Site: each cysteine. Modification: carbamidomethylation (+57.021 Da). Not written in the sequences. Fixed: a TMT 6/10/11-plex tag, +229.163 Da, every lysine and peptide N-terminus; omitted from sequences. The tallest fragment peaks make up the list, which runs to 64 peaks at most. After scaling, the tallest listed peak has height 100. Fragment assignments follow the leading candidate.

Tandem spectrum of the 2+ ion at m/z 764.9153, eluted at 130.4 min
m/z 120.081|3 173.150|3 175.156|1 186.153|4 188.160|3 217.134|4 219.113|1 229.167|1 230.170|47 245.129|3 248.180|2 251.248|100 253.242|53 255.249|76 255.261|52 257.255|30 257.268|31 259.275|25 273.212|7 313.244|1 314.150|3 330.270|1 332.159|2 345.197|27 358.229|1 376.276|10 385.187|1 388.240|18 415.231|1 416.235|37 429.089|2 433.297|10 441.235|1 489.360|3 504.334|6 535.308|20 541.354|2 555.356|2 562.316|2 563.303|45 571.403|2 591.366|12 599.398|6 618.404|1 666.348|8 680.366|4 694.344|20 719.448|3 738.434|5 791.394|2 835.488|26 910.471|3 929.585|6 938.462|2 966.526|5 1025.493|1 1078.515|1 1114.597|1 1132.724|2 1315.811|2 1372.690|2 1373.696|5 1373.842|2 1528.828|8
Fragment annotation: y1 = 376.276, y2 = 433.297, y3 = 504.334, y4 = 591.366, y5 = 738.434, y6 = 835.488, y7 = 966.526, b1 = 345.197, b2 = 416.235, b3 = 563.303, b4 = 694.344, b5 = 791.394, b6 = 938.462, b7 = 1025.493, b8-18 = 1078.515, a2 = 388.240, a3 = 535.308, a4 = 666.348, a6 = 910.471, precursor = 1528.828, int. PFS-18 = 314.150, int. PFS = 332.159, F immonium = 120.081, whole tag = 230.170
Plausible peptides:
#1 DAFMPFSAGK | 99%
PTMs: only the fixed ones | Formula: C65[13C]8H111N13[15N]2O18S | Calculated monoisotopic mass: 1527.8161 Da | Share of listed intensity explained: 42% | Cleavages seen: 9 of 9 | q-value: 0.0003 | Source protein: Cytochrome P450 2J2-like (A0A3Q2CA23) | Residues: 433-442 | Species: Cyprinodon variegatus | Observed mass: 1527.816 Da | Order not fixed by the main ion series: none

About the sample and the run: Sample from Cyprinodon variegatus. The sample: run type: fraction series; material: liver; sex: male; TMT mix: 5 ethinyl estradiol 100 ng/L pools and 5 solvent control (DMSO) pools; time: 7 days exposure. The protease used was trypsin. The spectra were recorded on LTQ Orbitrap Elite.